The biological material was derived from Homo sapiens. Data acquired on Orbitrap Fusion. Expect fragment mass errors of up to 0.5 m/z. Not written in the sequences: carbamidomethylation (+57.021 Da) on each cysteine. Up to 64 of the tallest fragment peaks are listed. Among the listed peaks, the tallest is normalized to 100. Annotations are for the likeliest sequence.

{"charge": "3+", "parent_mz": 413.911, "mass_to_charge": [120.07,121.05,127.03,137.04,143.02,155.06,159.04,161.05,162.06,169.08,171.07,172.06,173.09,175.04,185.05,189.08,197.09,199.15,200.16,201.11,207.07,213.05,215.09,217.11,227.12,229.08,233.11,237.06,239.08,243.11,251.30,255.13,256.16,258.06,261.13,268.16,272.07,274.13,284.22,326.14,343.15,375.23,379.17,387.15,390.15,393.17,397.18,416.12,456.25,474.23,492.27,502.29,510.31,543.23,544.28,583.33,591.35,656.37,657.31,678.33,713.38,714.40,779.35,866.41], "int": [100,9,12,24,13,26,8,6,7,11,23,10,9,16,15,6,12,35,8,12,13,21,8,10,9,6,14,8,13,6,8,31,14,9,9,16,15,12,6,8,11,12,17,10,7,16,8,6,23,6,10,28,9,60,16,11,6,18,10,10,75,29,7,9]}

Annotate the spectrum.
imm F 120.07, y1-18 137.04, y1 155.06, a2 199.15, b2 227.12, y2-17 239.08, y7(2+) 390.15, y3 393.17, y4-18 474.23, y4 492.27, b10(2+) 543.23, y5 591.35, y6 678.33, y7 779.35, y8 866.41

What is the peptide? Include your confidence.
LLFSTSVVHTK[Label:13C(6)15N(2)]
Assignment confidence: confident, 99%

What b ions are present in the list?
b2 and b10.

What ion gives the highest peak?
Assignment for m/z 120.07: imm F, i.e. the immonium ion of phenylalanine.

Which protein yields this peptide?
E3 ubiquitin-protein ligase RNF10 (RNF10, Q8N5U6), residues 801 to 811.

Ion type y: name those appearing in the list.
y1, y3, y4, y5, y6, y7 and y8.